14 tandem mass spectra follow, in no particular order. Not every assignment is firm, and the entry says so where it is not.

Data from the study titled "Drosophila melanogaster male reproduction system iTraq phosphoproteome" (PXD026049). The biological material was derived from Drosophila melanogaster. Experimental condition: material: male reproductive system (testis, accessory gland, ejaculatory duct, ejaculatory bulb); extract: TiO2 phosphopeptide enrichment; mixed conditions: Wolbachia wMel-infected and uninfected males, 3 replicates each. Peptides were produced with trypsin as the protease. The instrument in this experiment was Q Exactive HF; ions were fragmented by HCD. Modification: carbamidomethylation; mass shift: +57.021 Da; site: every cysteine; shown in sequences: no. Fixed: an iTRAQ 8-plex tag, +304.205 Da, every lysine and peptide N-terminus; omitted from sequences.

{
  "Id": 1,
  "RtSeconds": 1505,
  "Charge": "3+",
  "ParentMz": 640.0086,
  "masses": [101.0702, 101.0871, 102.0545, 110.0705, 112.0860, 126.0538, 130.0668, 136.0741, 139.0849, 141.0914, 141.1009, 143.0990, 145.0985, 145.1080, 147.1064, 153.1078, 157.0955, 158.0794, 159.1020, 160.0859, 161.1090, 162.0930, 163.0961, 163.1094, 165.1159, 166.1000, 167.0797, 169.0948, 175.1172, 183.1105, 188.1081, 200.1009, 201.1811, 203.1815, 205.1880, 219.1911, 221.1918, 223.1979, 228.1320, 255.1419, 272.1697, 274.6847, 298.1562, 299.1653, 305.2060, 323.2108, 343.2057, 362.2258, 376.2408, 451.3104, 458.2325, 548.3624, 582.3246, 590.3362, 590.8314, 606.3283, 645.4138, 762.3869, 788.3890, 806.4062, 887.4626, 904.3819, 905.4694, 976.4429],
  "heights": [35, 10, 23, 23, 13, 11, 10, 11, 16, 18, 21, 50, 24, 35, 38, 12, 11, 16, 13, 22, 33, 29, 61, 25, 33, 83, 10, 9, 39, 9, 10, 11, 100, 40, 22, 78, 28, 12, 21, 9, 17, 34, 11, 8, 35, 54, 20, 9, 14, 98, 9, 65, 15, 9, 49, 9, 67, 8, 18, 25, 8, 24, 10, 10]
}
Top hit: TS[+79.9663]TTEVQAAPPK (prob. 0.40); TST[+79.9663]TEVQAAPPK (prob. 0.30); TSTT[+79.9663]EVQAAPPK (prob. 0.10); T[+79.9663]STTEVQAAPPK (prob. 0.05)
These differ only in where the modification sits.
Fragment ions (top candidate): 101.0702: immonium Q, 102.0545: immonium E, 274.6847: y2^2, 299.1653: internal VQA, 305.2060: intact tag, 323.2108: y3^2, 451.3104: y1, 548.3624: y2, 645.4138: y3, 806.4062: b5-98, 904.3819: b5, 905.4694: b6-98

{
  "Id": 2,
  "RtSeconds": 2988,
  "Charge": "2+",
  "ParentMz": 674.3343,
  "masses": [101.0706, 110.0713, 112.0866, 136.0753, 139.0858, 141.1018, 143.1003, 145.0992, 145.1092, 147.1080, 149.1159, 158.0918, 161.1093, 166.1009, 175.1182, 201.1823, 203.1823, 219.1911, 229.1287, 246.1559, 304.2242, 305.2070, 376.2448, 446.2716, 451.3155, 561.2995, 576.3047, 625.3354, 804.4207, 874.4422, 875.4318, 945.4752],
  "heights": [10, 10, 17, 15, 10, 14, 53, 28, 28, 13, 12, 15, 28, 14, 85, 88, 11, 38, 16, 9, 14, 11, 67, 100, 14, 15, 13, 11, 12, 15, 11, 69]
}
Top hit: AMS[+79.9663]LDSLAR (prob. 0.99)
Monoisotopic mass: 1346.6572 Da
Intensity explained: 42%
Cleavages seen: 5 of 8
Fragment ions: 112.0866: immonium R-17, 158.0918: y1-17, 175.1182: y1, 229.1287: y2-17, 246.1559: y2, 376.2448: b1, 446.2716: y4, 561.2995: y5, 576.3047: b3-98, 804.4207: b5-98, 874.4422: y8-98

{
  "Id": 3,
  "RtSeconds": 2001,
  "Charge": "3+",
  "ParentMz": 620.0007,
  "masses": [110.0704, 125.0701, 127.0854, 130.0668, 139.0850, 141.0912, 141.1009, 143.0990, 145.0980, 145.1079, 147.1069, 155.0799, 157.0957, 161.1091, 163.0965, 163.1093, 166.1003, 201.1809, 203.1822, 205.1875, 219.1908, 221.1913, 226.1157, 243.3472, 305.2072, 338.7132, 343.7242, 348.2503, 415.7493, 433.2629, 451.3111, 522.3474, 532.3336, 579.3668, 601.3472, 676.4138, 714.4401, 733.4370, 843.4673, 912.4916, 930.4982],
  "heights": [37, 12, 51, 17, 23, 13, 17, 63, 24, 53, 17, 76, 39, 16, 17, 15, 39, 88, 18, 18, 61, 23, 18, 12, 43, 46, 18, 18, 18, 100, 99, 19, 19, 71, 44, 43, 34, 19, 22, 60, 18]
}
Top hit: QVS[+79.9663]IESPGPGAK (prob. 0.98)
Monoisotopic mass: 1856.9859 Da
Intensity explained: 42%
Cleavages seen: 8 of 11
Fragment ions: 226.1157: internal PGA, 305.2072: intact tag, 338.7132: y4^2, 415.7493: y6^2, 433.2629: b1, 451.3111: y1, 522.3474: y2, 532.3336: b2, 579.3668: y3, 601.3472: b3-98, 676.4138: y4, 714.4401: b4-98, 733.4370: y5, 843.4673: b5-98, 930.4982: b6-98

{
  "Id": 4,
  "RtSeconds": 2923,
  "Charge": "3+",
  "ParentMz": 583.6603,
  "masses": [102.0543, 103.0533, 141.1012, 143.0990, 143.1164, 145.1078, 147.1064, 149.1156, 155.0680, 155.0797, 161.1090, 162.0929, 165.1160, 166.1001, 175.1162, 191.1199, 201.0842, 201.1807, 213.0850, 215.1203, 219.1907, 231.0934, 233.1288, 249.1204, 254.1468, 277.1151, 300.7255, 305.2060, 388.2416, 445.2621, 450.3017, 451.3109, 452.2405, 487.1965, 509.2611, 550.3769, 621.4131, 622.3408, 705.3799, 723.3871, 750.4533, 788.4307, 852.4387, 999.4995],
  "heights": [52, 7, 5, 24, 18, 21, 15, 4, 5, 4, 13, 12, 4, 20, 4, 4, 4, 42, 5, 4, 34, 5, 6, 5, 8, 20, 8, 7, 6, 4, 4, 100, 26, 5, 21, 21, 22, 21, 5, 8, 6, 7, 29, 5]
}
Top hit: M[+15.9949]GLTEFEAVK (prob. 0.99)
Monoisotopic mass: 1747.9640 Da
Intensity explained: 47%
Cleavages seen: 8 of 9
Fragment ions: 102.0543: immonium E, 305.2060: intact tag, 445.2621: b2-64, 451.3109: y1, 452.2405: b1, 509.2611: b2, 550.3769: y2, 621.4131: y3, 622.3408: b3, 705.3799: b4-18, 723.3871: b4, 750.4533: y4, 788.4307: b5-64, 999.4995: b6

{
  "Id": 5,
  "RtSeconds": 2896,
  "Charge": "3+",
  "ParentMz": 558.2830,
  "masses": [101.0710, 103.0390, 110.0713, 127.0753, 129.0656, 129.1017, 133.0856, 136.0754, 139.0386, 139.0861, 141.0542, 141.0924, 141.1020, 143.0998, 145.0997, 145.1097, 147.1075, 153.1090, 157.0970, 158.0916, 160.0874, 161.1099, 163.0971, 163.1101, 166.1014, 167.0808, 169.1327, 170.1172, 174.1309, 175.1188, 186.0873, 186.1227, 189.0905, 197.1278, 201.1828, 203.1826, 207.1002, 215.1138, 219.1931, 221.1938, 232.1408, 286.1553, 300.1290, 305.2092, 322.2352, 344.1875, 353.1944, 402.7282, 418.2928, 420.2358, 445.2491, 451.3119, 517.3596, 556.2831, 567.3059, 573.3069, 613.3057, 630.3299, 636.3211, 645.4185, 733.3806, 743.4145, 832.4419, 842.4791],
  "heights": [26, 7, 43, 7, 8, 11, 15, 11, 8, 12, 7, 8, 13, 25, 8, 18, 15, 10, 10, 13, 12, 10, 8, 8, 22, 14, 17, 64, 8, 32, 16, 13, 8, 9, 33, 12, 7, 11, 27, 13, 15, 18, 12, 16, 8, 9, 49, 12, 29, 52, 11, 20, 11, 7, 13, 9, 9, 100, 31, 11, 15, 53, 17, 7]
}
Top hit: DFS[+79.9663]PVIGQNVGR (prob. 0.99)
Monoisotopic mass: 1671.8288 Da
Intensity explained: 39%
Cleavages seen: 9 of 11
Fragment ions: 101.0710: immonium Q, 158.0916: y1-17, 175.1188: y1, 215.1138: y2-17, 232.1408: y2, 300.1290: internal GQN, 305.2092: intact tag, 420.2358: b1, 445.2491: y4, 556.2831: y5-17, 567.3059: b2, 573.3069: y5, 613.3057: y6-17, 630.3299: y6, 636.3211: b3-98, 733.3806: b4-98, 743.4145: y7, 832.4419: b5-98, 842.4791: y8

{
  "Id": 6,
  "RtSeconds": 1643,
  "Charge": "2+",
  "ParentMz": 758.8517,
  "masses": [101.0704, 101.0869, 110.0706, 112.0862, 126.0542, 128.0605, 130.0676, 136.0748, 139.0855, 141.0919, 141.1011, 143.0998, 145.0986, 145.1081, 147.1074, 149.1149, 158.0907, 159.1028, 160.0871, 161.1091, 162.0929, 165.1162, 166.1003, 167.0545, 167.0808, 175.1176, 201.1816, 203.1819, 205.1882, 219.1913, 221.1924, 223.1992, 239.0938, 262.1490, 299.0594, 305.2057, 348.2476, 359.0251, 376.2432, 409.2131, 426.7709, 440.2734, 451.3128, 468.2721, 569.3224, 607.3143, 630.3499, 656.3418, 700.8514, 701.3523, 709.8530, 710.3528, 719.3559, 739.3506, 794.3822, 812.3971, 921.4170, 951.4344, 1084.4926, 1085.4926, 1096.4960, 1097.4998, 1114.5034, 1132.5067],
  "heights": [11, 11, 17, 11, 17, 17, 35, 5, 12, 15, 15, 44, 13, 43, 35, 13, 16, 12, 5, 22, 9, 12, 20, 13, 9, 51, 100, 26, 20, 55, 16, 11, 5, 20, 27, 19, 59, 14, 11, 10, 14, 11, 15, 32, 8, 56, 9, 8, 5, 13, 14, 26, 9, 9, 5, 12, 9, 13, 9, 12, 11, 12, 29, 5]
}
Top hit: YTSSS[+79.9663]PTFSR (prob. 0.80); YTSS[+79.9663]SPTFSR (prob. 0.15)
These differ only in where the modification sits.
Fragment ions (top candidate): 112.0862: immonium R-17, 136.0748: immonium Y, 158.0907: y1-17, 175.1176: y1, 262.1490: y2, 409.2131: y3, 440.2734: a1, 468.2721: b1, 569.3224: b2, 607.3143: y5, 709.8530: parent-98^2, 812.3971: b5-98

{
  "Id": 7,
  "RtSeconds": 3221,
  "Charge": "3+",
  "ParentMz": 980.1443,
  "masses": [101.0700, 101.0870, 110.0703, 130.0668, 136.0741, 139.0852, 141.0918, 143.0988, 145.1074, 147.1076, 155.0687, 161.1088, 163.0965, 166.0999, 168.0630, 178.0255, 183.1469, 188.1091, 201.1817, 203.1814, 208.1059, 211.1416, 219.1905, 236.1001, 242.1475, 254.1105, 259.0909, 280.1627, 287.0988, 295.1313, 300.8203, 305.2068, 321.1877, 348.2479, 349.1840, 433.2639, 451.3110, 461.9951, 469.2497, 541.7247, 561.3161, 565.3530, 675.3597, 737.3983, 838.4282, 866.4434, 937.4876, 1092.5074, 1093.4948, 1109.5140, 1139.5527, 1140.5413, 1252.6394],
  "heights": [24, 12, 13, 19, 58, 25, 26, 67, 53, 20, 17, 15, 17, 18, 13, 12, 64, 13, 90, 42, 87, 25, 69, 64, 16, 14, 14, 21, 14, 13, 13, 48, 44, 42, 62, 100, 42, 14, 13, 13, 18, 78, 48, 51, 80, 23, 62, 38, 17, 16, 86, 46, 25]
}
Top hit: QQNYVSDISS[+79.9663]PLIQDEGDNK (prob. 0.85); QQNYVSDIS[+79.9663]SPLIQDEGDNK (prob. 0.15)
These differ only in where the modification sits.
Monoisotopic mass: 2937.4218 Da
Intensity explained: 44%
Cleavages seen: 12 of 19
Fragment ions (top candidate): 101.0700: immonium Q, 136.0741: immonium Y, 305.2068: intact tag, 433.2639: b1, 451.3110: y1, 561.3161: b2, 565.3530: y2, 675.3597: b3, 737.3983: y4, 838.4282: b4, 866.4434: y5, 937.4876: b5, 1092.5074: y7-17, 1109.5140: y7, 1139.5527: b7, 1140.5413: y18-98^2, 1252.6394: b8

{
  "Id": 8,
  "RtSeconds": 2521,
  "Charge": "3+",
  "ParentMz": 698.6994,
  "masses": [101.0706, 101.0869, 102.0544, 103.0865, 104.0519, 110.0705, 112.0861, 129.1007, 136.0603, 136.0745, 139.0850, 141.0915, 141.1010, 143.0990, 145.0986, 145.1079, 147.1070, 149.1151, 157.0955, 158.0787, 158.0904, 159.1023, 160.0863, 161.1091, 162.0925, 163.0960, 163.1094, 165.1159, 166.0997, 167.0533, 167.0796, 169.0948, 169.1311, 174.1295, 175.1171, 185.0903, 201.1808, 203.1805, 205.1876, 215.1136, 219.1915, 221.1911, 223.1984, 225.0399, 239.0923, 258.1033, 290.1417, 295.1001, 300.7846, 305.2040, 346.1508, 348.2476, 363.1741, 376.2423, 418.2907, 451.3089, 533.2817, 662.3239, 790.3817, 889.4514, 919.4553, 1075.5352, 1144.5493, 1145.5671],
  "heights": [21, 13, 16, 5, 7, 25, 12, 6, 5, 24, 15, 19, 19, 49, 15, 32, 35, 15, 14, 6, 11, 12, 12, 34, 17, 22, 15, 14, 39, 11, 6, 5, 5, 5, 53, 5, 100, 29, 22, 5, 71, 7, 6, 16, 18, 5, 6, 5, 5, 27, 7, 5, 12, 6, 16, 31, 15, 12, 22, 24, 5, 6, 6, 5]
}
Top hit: KDS[+79.9663]SVVQEAVMGR (prob. 0.80); KDSS[+79.9663]VVQEAVMGR (prob. 0.20)
These differ only in where the modification sits.
Fragment ions (top candidate): 101.0706: immonium Q, 102.0544: immonium E, 104.0519: immonium M, 112.0861: immonium R-17, 158.0904: y1-17, 175.1171: y1, 215.1136: y2-17, 346.1508: y3-17, 363.1741: y3, 533.2817: y5, 662.3239: y6, 790.3817: y7, 889.4514: y8

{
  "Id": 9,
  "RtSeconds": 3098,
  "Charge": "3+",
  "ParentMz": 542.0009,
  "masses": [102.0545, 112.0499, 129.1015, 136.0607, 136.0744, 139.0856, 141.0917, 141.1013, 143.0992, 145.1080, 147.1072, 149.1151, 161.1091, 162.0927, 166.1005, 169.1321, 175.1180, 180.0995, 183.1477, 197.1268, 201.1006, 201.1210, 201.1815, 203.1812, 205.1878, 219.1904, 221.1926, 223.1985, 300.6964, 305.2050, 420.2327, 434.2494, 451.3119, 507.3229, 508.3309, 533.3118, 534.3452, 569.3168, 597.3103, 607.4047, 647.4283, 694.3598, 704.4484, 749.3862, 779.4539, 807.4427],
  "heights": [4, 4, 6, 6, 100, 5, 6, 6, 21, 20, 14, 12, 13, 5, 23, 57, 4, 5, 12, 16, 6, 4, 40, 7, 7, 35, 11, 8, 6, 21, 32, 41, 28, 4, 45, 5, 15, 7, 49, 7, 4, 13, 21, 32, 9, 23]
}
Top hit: EYPLIPVGK (prob. 0.99)
Monoisotopic mass: 1622.9857 Da
Intensity explained: 51%
Cleavages seen: 8 of 8
Fragment ions: 102.0545: immonium E, 136.0744: immonium Y, 169.1321: internal PV-28, 197.1268: internal PV, 434.2494: b1, 451.3119: y1, 508.3309: y2, 569.3168: a2, 597.3103: b2, 607.4047: y3, 694.3598: b3, 704.4484: y4, 779.4539: a4, 807.4427: b4

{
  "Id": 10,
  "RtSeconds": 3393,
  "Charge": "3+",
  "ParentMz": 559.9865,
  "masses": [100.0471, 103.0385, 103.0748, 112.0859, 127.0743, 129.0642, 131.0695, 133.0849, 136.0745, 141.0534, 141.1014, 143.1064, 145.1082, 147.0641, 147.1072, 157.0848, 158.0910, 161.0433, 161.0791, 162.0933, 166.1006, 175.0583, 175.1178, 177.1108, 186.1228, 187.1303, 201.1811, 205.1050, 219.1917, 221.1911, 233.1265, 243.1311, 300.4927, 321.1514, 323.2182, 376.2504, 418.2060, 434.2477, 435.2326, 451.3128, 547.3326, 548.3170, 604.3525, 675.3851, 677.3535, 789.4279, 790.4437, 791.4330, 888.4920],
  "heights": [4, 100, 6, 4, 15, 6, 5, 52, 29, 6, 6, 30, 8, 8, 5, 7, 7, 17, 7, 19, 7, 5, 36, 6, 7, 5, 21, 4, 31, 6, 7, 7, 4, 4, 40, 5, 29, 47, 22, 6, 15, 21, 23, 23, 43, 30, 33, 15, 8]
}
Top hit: ELGANVIELPYR (prob. 0.99)
Monoisotopic mass: 1676.9404 Da
Intensity explained: 46%
Cleavages seen: 10 of 11
Fragment ions: 112.0859: immonium R-17, 129.0642: internal GA, 136.0745: immonium Y, 158.0910: y1-17, 161.0791: y2-17^2, 175.1178: y1, 243.1311: internal IE, 321.1514: y2-17, 418.2060: y3-17, 434.2477: b1, 435.2326: y3, 547.3326: b2, 548.3170: y4, 604.3525: b3, 675.3851: b4, 677.3535: y5, 789.4279: b5, 790.4437: y6, 888.4920: b6

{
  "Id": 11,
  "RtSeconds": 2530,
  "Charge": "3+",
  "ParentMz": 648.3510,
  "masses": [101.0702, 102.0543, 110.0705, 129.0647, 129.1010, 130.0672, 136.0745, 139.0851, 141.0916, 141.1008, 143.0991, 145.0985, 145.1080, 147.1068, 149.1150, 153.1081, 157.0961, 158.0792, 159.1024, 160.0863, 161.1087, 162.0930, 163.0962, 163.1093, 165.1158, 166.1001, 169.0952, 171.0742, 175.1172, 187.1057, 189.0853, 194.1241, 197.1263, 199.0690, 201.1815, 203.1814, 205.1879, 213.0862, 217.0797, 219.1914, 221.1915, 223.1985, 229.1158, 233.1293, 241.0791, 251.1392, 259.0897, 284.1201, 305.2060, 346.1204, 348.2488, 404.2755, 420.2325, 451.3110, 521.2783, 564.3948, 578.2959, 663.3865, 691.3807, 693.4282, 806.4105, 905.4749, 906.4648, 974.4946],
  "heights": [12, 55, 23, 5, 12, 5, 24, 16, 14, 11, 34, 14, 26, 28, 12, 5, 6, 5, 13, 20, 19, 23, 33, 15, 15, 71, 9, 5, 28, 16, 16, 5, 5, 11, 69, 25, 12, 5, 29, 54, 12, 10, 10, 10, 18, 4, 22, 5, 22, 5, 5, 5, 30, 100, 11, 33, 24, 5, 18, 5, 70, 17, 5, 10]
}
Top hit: DTGLDVSEEEIK (prob. 0.99)
Monoisotopic mass: 1942.0356 Da
Intensity explained: 32%
Cleavages seen: 9 of 11
Fragment ions: 102.0543: immonium E, 305.2060: intact tag, 346.1204: internal SEE, 420.2325: b1, 451.3110: y1, 521.2783: b2, 564.3948: y2, 578.2959: b3, 663.3865: a4, 691.3807: b4, 693.4282: y3, 806.4105: b5, 905.4749: b6, 974.4946: b7-18

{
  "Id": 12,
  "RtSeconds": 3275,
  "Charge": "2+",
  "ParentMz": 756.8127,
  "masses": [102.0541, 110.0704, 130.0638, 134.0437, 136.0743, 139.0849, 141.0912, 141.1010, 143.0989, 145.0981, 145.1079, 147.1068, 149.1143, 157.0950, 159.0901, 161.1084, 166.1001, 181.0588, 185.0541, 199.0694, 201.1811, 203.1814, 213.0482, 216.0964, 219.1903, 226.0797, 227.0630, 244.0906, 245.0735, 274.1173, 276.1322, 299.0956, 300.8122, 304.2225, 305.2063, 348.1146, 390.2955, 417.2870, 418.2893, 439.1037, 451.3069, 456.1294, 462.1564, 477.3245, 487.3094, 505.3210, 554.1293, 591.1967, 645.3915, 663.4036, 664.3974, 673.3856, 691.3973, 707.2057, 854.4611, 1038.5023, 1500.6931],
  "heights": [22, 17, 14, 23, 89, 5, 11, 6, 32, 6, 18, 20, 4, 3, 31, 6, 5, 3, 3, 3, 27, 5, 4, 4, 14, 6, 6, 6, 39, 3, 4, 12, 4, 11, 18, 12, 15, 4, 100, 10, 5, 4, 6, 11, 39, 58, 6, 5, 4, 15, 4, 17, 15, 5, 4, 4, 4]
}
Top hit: LSWYS[+79.9663]DNED (prob. 0.99)
Monoisotopic mass: 1511.6124 Da
Intensity explained: 62%
Cleavages seen: 5 of 8
Fragment ions: 102.0541: immonium E, 134.0437: y1, 136.0743: immonium Y, 159.0901: immonium W, 216.0964: internal NE-28, 226.0797: internal NE-18, 244.0906: internal NE, 245.0735: y2-18, 305.2063: intact tag, 390.2955: a1, 418.2893: b1, 477.3245: a2, 487.3094: b2-18, 505.3210: b2, 663.4036: a3, 673.3856: b3-18, 691.3973: b3, 854.4611: b4, 1038.5023: b6-98

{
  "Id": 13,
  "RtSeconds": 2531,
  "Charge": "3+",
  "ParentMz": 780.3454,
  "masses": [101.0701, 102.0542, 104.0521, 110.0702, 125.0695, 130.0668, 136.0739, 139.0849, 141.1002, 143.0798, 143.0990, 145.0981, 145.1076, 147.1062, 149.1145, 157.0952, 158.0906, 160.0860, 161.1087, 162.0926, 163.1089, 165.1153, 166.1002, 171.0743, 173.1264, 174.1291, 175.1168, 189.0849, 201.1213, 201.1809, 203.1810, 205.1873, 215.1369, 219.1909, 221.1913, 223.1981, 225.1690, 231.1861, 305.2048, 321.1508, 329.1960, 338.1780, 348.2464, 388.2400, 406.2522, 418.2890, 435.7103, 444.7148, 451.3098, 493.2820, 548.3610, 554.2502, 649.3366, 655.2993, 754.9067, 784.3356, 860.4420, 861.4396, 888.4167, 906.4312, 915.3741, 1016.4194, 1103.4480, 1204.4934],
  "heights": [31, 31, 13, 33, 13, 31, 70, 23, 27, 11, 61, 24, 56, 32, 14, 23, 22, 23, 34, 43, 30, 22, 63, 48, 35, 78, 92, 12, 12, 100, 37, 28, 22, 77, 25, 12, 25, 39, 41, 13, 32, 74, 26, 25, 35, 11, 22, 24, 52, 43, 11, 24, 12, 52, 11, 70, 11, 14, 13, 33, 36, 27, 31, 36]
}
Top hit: TSS[+79.9663]SSTSLTSTMETSEYR (prob. 0.40); TSSS[+79.9663]STSLTSTMETSEYR (prob. 0.25); TSSSS[+79.9663]TSLTSTMETSEYR (prob. 0.15); TSSSST[+79.9663]SLTSTMETSEYR (prob. 0.05)
These differ only in where the modification sits.
Fragment ions (top candidate): 102.0542: immonium E, 104.0521: immonium M, 136.0739: immonium Y, 158.0906: y1-17, 175.1168: y1, 321.1508: y2-17, 338.1780: y2, 406.2522: b1, 493.2820: b2, 554.2502: y4, 649.3366: b4-98, 655.2993: y5, 784.3356: y6, 915.3741: y7, 1016.4194: y8, 1103.4480: y9, 1204.4934: y10

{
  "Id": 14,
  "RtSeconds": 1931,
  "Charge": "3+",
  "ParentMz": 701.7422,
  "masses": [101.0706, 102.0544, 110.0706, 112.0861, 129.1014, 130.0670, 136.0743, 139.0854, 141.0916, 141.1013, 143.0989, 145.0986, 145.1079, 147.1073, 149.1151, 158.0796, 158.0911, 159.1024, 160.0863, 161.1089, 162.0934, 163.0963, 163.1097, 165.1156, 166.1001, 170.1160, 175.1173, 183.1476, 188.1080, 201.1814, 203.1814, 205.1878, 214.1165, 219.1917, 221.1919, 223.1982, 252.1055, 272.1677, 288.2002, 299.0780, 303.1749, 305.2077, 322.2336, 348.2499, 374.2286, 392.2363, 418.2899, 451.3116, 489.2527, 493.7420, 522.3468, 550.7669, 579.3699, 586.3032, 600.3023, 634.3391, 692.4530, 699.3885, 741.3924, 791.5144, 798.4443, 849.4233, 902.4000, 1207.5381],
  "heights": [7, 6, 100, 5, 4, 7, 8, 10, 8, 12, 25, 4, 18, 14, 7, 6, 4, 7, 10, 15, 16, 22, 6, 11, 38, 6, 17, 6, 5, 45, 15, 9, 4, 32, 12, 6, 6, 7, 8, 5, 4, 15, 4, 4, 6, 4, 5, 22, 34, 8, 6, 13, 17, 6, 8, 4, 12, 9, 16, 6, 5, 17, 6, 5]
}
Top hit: SQNTNHNVIVIGAK (prob. 0.99)
Monoisotopic mass: 2102.2058 Da
Intensity explained: 30%
Cleavages seen: 11 of 13
Fragment ions: 101.0706: immonium Q, 110.0706: immonium H, 305.2077: intact tag, 392.2363: b1, 451.3116: y1, 493.7420: b6^2, 522.3468: y2, 550.7669: b7^2, 579.3699: y3, 600.3023: b8^2, 634.3391: b3, 692.4530: y4, 791.5144: y5, 849.4233: b5